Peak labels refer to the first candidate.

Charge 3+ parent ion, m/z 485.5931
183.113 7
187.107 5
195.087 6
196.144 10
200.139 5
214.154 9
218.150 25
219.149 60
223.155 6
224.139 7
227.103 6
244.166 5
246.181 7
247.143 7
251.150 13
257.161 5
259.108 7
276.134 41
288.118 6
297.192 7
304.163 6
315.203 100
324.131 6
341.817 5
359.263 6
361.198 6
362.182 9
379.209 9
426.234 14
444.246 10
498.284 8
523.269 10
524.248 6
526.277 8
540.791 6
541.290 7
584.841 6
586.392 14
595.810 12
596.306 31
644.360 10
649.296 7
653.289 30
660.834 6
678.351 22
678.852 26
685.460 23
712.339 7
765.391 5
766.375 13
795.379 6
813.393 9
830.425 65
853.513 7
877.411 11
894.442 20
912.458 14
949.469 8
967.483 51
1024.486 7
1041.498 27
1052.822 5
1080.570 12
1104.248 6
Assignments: 218.150 y2 | 315.203 y3 | 444.246 y4 | 644.360 y6 | 830.425 y8 | 967.483 y9 | 1080.570 y10 | 540.791 y10 2+ | 678.351 y12 2+ | 247.143 b2 | 912.458 b8 | 200.139 y2-H2O | 297.192 y3-H2O | 426.234 y4-H2O | 813.393 y8-NH3 | 949.469 y9-H2O | 595.810 y11-H2O 2+ | 596.306 y11-NH3 2+ | 894.442 b8-H2O | 219.149 a2 | 195.087 int(HG) | 223.155 int(LH-CO) | 227.103 int(EP) | 251.150 int(LH) | 276.134 int(FQ) | 288.118 int(GET) | 324.131 int(HGE) | 379.209 int(QLH) | 526.277 int(FQLH) | 541.290 y10 2+ 13C | 678.852 y12 2+ 13C
Rank 1: VFQLHGETVEPAK - 0.99
PTMs: none; Theoretical neutral mass: 1453.7565 Da; Bond coverage: 10 of 12; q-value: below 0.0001; Organism: Chlorobaculum tepidum

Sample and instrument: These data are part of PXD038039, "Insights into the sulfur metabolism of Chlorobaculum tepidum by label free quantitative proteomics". Species of origin: Chlorobaculum tepidum TLS. Sample details: material: whole cell lysate; time: 20 hours post incubation. The digesting enzyme was trypsin. Ions fragmented via HCD.